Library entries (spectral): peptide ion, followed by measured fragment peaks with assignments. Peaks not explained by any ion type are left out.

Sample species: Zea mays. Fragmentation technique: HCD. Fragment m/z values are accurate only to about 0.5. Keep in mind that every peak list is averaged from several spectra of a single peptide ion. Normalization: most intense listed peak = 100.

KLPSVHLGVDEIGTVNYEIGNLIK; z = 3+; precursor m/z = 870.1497
136.1 [71] [immonium Y] 147.1 [40] [y1] 242.2 [35] [b2 or y2-H2O] 523.9 [40] [b10^2+] 544.4 [38] [y5]
588.5 [59] [b11^2+] 645.0 [27] [b12^2+] 657.5 [49] [y6] 662.6 [37] [b6] 673.5 [30] [b13^2+]
708.4 [29] [b20^3+ or y13-H2O^2+] 764.6 [36] [b15-H2O^2+] 786.6 [56] [y7] 787.5 [30] [y7 13C] 914.6 [27] [b9-NH3]
931.6 [36] [b9 or y8-H2O] 949.6 [54] [y8] 1018.6 [27] [a10] 1046.8 [44] [b10] 1063.7 [100] [y9]
1064.7 [43] [y9 13C] 1162.7 [42] [y10] 1175.6 [75] [b22^2+ or b11] 1184.5 [44] [y22^2+] 1320.8 [62] [y12]
1321.7 [29] [y12 13C]
Certainty: firm

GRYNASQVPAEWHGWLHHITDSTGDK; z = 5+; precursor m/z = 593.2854
136.0 [13] [immonium Y] 147.2 [12] [y1] 159.1 [8] [immonium W] 197.2 [8] [b2-NH3] 319.2 [9] [y3]
420.3 [8] [y4] 487.5 [31] [b9^2+ or y9^2+] 491.3 [15] [b4] 507.3 [21] [y5] 534.4 [20] [a5]
556.0 [12] [y10^2+] 562.4 [30] [b5] 563.4 [9] [b5 13C] 621.4 [14] [a6] 622.4 [13] [y6]
631.4 [30] [b6-H2O] 649.4 [20] [b6] 650.5 [7] [b6 13C] 696.7 [100] [y18^3+] 723.4 [40] [y7]
724.5 [15] [y7 13C] 734.1 [29] [y13^2+] 759.5 [7] [b7-H2O] 760.5 [7] [b7-NH3] 777.5 [69] [b14^2+ or b7]
802.7 [34] [y14^2+] 836.5 [34] [y8] 837.5 [13] [y8 13C] 848.5 [15] [a8 or b22^3+] 876.5 [9] [b8]
895.7 [20] [y15^2+] 973.5 [24] [y9 or b9] 995.8 [18] [y17^2+ or b17^2+] 1044.3 [16] [y18^2+] 1110.6 [8] [y10]
Certainty: firm